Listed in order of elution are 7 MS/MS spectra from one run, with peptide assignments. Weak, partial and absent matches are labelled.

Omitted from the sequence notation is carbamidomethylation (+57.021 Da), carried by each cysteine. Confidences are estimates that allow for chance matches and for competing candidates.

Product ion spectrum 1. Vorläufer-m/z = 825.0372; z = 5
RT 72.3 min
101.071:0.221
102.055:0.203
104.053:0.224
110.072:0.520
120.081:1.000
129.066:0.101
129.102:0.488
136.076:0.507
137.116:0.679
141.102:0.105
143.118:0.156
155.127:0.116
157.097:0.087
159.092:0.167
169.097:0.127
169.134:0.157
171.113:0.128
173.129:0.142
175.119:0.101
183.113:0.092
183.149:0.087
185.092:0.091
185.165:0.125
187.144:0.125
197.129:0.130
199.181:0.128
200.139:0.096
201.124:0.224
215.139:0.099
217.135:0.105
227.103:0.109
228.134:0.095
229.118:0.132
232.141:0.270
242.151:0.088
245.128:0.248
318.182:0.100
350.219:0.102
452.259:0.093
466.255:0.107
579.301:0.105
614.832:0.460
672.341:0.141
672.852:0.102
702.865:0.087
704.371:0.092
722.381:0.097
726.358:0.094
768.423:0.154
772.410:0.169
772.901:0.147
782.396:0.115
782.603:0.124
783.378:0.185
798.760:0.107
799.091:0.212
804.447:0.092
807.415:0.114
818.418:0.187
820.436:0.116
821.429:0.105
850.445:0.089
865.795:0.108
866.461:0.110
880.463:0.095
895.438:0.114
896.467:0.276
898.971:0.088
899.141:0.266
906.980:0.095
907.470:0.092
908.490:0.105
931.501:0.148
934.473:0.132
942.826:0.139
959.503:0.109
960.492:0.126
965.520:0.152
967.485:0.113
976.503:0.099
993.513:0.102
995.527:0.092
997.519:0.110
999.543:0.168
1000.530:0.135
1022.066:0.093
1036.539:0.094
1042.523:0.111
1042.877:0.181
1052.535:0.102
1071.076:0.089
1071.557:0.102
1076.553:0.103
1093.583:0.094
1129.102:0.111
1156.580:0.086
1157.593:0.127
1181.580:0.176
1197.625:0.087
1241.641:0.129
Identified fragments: y1 175.119, y2 232.141, y11^2+ 614.832, y12^2+ 672.341, y14^2+ 772.410, y20^2+ 1093.583, y21^2+ 1129.102, y22^2+ 1197.625, y22^3+ 798.760, y25^3+ 899.141, y26^3+ 942.826, y28^3+ 999.543, b3 350.219, b6 726.358, b7 783.378, b8 896.467, b9 995.527, b11 1181.580, b13-18^2+ 704.371, a2 185.165, prec-17^5+ 821.429, internal FGI 318.182, Imm-Q 101.071, Imm-E 102.055, Imm-M 104.053, Imm-H 110.072, Imm-F 120.081, Imm-W 159.092, y22^3+ isotope 799.091
Peptide candidates:
* VIHDNFGIVEGLMTTVHAITATQKTVDGPSGKLWRDGR with an M+1 precursor: fairly high
Species: Homo sapiens

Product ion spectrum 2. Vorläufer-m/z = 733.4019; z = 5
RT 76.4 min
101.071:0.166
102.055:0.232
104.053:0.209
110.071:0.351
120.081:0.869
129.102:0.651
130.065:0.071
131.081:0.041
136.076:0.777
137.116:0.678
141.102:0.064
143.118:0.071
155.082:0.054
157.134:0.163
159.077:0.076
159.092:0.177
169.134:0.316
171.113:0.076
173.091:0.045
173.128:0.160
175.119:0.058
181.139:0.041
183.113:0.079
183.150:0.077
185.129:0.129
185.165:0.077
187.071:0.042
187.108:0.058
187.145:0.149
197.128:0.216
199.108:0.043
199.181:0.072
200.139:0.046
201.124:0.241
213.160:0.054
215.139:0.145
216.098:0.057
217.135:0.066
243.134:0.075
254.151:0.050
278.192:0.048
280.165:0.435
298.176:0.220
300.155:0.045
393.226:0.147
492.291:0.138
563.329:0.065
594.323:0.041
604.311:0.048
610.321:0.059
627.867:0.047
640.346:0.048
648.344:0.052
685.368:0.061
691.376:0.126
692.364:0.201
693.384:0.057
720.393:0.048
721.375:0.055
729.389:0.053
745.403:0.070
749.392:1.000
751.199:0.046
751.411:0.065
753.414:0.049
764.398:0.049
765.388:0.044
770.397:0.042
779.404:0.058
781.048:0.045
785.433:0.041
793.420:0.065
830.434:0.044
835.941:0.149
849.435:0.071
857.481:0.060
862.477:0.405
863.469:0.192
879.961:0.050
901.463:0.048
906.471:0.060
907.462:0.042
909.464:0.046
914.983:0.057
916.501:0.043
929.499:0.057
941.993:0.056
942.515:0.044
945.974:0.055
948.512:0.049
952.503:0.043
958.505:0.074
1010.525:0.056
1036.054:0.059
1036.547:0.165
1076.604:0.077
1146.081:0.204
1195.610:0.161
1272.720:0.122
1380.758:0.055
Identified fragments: y1 175.119, y3 393.226, y4 492.291, y5 563.329, y6 692.364, y7 749.392, y8 862.477, y10 1076.604, y12 1272.720, b15^2+ 779.404, b16^2+ 835.941, b18^2+ 914.983, b18^3+ 610.321, b20^2+ 1036.054, b21^3+ 745.403, b22^2+ 1146.081, b22^3+ 764.398, b23^2+ 1195.610, y12-18^2+ 627.867, b15-18^2+ 770.397, b18-17^2+ 906.471, internal SAG 216.098, internal GVP 254.151, internal PVT-18 280.165, internal PVT 298.176, internal IGE 300.155, Imm-Q 101.071, Imm-E 102.055, Imm-F 120.081, Imm-Y 136.076, Imm-W 159.092, b20^2+ isotope 1036.547
Peptide candidates:
* IRDSAGQKGTGKWTAISALEYGVPVTLIGEAVFAR with an M+1 precursor: fairly high
Species: Homo sapiens

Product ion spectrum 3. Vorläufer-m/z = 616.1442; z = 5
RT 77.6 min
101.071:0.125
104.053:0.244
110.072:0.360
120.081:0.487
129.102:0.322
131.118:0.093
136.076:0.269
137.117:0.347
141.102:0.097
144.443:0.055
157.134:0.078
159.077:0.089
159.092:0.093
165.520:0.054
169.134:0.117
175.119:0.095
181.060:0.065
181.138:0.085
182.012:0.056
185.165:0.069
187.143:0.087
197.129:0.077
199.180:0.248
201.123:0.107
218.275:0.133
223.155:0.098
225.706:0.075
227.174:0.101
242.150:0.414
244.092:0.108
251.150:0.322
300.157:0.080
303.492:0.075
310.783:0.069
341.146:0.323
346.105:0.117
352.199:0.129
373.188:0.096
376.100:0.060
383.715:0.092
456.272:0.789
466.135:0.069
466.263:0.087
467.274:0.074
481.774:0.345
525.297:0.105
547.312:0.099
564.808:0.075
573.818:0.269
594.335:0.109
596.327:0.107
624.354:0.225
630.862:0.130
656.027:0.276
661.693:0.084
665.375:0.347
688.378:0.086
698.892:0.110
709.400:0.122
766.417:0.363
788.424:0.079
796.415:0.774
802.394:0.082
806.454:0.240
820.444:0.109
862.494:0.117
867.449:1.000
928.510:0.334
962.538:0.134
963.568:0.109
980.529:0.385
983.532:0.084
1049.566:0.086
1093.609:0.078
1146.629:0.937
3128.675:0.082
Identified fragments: y1 175.119, y4 594.335, y5 665.375, y6 766.417, y6^2+ 383.715, y8 962.538, y8^2+ 481.774, y9 1049.566, y9^2+ 525.297, y10 1146.629, y10^2+ 573.818, y12^2+ 698.892, y12^3+ 466.263, y15^2+ 862.494, y17^3+ 661.693, b3 456.272, b5 624.354, b7 796.415, b8 867.449, b9 980.529, b10 1093.609, b10^2+ 547.312, y10-18^2+ 564.808, y17-17^2+ 983.532, internal PV-28 169.134, internal PV 197.129, internal LL-28 199.180, internal VT 201.123, internal IH-28 223.155, internal LL 227.174, internal LQ 242.150, internal AGD 244.092, internal IH 251.150, internal DAL 300.157, internal PAGD 341.146, internal TIH 352.199, internal LQM 373.188, Imm-Q 101.071, Imm-M 104.053, Imm-H 110.072, Imm-Y 136.076, Imm-W 159.092
Peptide candidates:
* RWLPAGDALLQMITIHLPSPVTAQKYR with an M+1 precursor: medium
* RWLPAGDALLQ(deam)MITIHLPSPVTAQKYR: very low
A deamidated peptide is hard to tell from a heavier isotope of the unmodified one.
Species: Homo sapiens

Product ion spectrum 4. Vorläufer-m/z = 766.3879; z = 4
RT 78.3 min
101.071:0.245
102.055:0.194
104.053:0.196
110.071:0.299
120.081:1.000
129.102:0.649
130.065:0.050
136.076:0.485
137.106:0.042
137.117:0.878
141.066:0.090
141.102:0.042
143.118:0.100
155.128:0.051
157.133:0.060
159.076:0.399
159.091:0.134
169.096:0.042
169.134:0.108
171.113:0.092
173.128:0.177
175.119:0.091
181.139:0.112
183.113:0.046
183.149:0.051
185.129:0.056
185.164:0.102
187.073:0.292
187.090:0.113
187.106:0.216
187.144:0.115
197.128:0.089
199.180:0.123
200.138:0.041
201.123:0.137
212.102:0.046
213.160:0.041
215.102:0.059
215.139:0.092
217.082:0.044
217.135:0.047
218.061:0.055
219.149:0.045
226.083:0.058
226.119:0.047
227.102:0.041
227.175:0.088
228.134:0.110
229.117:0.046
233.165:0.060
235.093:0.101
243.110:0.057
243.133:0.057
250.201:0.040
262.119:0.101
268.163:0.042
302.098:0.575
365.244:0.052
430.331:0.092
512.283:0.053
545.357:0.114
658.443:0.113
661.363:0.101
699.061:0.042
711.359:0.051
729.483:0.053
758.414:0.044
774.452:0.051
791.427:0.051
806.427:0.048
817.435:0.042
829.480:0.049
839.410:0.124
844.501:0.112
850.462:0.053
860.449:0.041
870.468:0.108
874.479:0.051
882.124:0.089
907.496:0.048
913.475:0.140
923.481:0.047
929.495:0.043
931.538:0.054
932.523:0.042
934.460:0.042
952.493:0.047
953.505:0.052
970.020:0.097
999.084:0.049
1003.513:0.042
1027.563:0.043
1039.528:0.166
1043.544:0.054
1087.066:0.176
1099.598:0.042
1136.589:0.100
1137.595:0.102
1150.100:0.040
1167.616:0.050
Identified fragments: y1 175.119, y5 711.359, y6 839.410, y7 952.493, y8 1039.528, y9 1167.616, y15^2+ 913.475, y16^2+ 970.020, y17^2+ 1043.544, y18^2+ 1087.066, y19^2+ 1136.589, b2 187.073, b3 302.098, b18-17^2+ 1003.513, a2 159.076, Imm-Q 101.071, Imm-E 102.055, Imm-M 104.053, Imm-F 120.081, Imm-Y 136.076, y7 isotope 953.505
Peptide candidates:
* DADVQNFVSFISKDSIQKSLQMYLER with an M+1 precursor: medium
* DADVQN(deam)FVSFISKDSIQKSLQMYLER: very low
* DADVQ(deam)NFVSFISKDSIQKSLQMYLER: very low
Species: Homo sapiens

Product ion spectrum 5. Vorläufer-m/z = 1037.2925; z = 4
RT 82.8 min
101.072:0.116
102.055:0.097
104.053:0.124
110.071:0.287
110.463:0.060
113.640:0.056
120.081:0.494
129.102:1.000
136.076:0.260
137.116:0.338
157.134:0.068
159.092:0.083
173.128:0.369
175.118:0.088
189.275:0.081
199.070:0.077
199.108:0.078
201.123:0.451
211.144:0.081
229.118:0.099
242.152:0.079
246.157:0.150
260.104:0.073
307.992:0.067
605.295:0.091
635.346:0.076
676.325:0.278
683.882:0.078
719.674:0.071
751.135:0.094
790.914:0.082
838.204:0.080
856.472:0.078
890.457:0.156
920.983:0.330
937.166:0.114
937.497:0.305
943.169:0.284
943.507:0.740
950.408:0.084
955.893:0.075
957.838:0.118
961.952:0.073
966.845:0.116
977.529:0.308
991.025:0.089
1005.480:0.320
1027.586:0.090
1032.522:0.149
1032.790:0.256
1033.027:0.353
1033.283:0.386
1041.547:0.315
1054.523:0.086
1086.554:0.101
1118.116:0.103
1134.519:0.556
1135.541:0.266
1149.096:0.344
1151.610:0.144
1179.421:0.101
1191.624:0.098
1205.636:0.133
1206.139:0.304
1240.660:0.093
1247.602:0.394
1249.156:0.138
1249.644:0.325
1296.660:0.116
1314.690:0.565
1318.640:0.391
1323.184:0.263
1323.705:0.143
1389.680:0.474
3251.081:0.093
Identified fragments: y1 175.118, y2 246.157, y5 605.295, y6 676.325, y8 890.457, y9 1005.480, y10 1134.519, y11 1247.602, y12 1318.640, y13 1389.680, y19^2+ 1032.522, b15^2+ 856.472, b16^2+ 920.983, b17^2+ 977.529, b18^2+ 1041.547, b20^2+ 1149.096, b21^2+ 1205.636, b22^2+ 1249.156, b23^2+ 1314.690, b25^3+ 943.169, b26^3+ 966.845, b2-18 199.070, b14-18^2+ 790.914, b18-17^2+ 1033.027, b22-17^2+ 1240.660, prec-17^4+ 1032.790, internal VT-28 173.128, internal VT 201.123, internal EV 229.118, Imm-Q 101.072, Imm-E 102.055, Imm-M 104.053, b25^3+ isotope 943.507, b21^2+ isotope 1206.139
Peptide candidates:
* SEVTDLRRTLQGLEIELQSQLSMKAALEDTLAETEAR with an M+1 precursor: fairly high
Species: Homo sapiens

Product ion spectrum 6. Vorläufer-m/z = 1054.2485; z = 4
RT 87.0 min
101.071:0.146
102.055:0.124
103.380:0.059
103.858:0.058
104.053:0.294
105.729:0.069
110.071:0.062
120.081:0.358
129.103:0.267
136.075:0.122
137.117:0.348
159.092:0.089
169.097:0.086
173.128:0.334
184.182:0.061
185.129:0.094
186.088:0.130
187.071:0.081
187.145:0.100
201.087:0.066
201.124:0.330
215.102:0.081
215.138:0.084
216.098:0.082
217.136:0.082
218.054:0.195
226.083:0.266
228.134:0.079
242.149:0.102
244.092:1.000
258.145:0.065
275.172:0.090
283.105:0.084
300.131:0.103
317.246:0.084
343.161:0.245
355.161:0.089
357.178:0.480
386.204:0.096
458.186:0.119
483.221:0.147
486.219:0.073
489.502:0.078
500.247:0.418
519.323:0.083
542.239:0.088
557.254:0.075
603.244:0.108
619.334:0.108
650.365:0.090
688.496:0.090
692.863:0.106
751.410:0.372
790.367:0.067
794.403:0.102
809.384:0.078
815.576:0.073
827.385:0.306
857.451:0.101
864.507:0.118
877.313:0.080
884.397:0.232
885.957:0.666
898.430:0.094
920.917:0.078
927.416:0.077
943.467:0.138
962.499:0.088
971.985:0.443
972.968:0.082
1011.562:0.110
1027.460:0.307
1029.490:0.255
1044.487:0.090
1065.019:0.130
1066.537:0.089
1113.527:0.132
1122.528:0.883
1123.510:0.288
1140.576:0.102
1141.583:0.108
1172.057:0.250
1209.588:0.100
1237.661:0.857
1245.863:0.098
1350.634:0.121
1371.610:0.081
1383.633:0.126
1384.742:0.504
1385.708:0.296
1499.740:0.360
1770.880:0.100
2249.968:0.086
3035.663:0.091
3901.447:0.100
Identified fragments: y24^2+ 1350.634, b2 201.124, b3 258.145, b4 386.204, b5 500.247, b8 827.385, b9 898.430, b10 1027.460, b13 1383.633, y1-18 129.103, b5-17 483.221, b8-18 809.384, b11-18 1122.528, b11-17 1123.510, a2 173.128, internal ADG 244.092, internal GQN 300.131, internal NEV 343.161, internal LQD 357.178, internal NEVD 458.186, internal ELQD 486.219, Imm-Q 101.071, Imm-E 102.055, Imm-M 104.053, Imm-F 120.081
Peptide candidates:
* SLGQNPTEAELQDMINEVDADGNGTIDFPEFLTM(ox)MARK: very low
* SLGQNPTEAELQDMINEVDADGNGTIDFPEFLTMM(ox)ARK: very low
Same sequence; the site is what is uncertain.

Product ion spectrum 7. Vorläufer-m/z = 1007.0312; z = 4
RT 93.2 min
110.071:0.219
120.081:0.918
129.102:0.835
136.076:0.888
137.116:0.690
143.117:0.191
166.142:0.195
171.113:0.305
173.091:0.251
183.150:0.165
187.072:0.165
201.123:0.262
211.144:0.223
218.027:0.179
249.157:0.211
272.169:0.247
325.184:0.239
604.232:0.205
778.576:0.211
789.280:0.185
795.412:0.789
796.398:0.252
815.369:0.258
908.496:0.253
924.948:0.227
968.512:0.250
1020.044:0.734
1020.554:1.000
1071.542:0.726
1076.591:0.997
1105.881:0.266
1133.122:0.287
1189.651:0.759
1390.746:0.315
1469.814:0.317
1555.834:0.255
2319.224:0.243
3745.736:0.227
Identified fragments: y2 272.169, y7 795.412, y8 908.496, y9 1071.542, y18^2+ 1020.044, y19^2+ 1076.591, y20^2+ 1133.122, b2 171.113, b4-18 325.184, b8-18 796.398, a2 143.117, internal AT 173.091, internal GE 187.072, internal IS 201.123, Imm-H 110.071, Imm-Y 136.076, y18^2+ isotope 1020.554
Peptide candidates:
* VATAQDDITGDGTTSNVLIIGELLKQADLYISEGLHPR with an M+1 precursor: low

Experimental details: In terms of species, the sample is from Homo sapiens. Proteins were digested with trypsin. Fragmentation technique: HCD.